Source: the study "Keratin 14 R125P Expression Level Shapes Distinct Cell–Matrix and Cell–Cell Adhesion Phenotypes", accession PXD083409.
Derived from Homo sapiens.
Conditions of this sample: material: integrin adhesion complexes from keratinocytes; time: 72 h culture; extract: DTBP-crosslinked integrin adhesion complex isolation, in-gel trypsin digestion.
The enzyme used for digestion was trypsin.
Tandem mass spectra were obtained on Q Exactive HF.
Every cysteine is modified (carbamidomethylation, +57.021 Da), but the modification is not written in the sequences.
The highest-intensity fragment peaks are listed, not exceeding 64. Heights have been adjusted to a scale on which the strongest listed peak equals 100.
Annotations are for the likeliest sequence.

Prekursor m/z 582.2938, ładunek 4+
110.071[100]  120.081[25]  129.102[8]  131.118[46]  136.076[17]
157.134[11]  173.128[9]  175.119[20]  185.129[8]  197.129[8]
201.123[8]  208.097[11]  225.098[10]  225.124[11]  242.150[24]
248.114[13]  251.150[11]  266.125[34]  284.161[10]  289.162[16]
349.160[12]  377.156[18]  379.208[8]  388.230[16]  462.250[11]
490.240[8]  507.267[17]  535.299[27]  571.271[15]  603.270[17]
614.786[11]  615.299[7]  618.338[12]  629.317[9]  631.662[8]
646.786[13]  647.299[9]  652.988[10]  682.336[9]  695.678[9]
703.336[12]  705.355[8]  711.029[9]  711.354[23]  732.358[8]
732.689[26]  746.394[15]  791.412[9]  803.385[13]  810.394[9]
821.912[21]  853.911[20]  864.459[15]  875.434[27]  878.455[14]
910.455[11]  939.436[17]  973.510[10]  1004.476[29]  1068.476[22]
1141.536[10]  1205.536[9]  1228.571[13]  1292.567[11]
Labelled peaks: 175.12 (y1); 289.16 (y2); 388.23 (y3); 535.30 (y4); 682.34 (y5); 810.39 (y6); 939.44 (y7); 1068.48 (y8); 1205.54 (y9); 603.27 (y9^2+); 1292.57 (y10); 646.79 (y10^2+); 703.34 (y11^2+); 803.39 (y13^2+); 853.91 (y14^2+); 910.46 (y15^2+); 652.99 (y16^3+); 695.68 (y18^3+); 242.15 (b2); 507.27 (b5); 618.34 (y5-CH4SO); 746.39 (y6-CH4SO); 875.43 (y7-CH4SO); 1004.48 (y8-CH4SO); 1141.54 (y9-CH4SO); 571.27 (y9-CH4SO^2+); 1228.57 (y10-CH4SO); 614.79 (y10-CH4SO^2+); 821.91 (y14-CH4SO^2+); 878.46 (y15-CH4SO^2+); 225.12 (b2-NH3); 490.24 (b5-NH3); 791.41 (b8-NH3); 173.13 (internal-SI-CO); 201.12 (internal-SI); 225.10 (internal-SH); 251.15 (internal-HL); 266.13 (internal-GAH); 379.21 (internal-GAHL); 110.07 (immonium H); 120.08 (immonium F)
Rank 1: LQGAHLTSILSHEEQM(+15.99)FVNR 99%
Molecular formula: C100H160N30O32S
Intensity explained: 70%
Bonds covered: 16 of 19
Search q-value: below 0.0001
From protein: Versican core protein (VCAN, P13611)
Location: 3199-3218